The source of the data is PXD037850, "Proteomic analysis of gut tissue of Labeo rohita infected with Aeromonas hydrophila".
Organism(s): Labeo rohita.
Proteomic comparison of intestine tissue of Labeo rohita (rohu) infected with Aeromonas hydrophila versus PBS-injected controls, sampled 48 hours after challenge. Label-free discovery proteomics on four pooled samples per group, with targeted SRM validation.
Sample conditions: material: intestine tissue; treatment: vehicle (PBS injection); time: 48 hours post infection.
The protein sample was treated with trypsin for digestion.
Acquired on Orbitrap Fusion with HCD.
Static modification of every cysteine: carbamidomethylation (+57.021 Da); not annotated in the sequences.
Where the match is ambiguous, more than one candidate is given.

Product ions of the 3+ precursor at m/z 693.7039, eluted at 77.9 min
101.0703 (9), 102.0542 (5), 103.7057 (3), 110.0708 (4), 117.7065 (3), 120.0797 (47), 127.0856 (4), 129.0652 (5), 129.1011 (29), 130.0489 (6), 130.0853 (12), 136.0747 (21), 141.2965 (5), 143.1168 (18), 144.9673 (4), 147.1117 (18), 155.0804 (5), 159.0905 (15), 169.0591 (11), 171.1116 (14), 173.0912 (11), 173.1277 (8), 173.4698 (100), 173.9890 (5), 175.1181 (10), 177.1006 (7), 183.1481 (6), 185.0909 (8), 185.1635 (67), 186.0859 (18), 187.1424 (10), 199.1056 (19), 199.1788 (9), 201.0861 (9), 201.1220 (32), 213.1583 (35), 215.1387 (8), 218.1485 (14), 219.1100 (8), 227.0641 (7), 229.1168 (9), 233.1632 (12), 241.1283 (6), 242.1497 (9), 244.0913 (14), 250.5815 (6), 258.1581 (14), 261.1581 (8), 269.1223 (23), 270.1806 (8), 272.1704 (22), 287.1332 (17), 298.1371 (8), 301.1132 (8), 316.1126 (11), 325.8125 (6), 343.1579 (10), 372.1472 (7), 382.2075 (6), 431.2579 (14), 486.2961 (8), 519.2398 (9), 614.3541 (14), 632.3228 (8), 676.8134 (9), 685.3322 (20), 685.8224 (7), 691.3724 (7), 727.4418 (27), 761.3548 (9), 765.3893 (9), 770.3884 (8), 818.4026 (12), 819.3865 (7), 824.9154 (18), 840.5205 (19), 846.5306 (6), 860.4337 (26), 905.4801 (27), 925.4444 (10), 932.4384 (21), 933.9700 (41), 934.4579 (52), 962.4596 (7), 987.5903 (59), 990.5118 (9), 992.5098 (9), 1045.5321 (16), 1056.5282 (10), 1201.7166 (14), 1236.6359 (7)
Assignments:
147.1117: y1 +K
218.1485: y2 +A
905.4801: y8
992.5098: y9 +S
860.4337: y16^2
933.9700: y17^2 +F
990.5118: y18^2 +L
213.1583: b2 +VL
431.2579: b4 +FA
824.9154: b15^2
129.1011: y1-H2O
130.0853: y1-NH3
201.1220: y2-NH3
925.4444: y17-NH3^2
185.1635: a2
301.1132: GQD internal
372.1472: AGQD internal
101.0703: immonium Q
120.0797: immonium F
Peptide: VLFAGQDIDKSPFMVNVAK (prob. 99%)
Mods: none; Chemical formula: C95H151N23O27S; Mass error: +1.4 ppm; Bonds covered: 9 of 18; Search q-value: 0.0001; Neutral mass: 2078.090 Da; Order taken from the database: G5-K10, P12-V15, N16-V17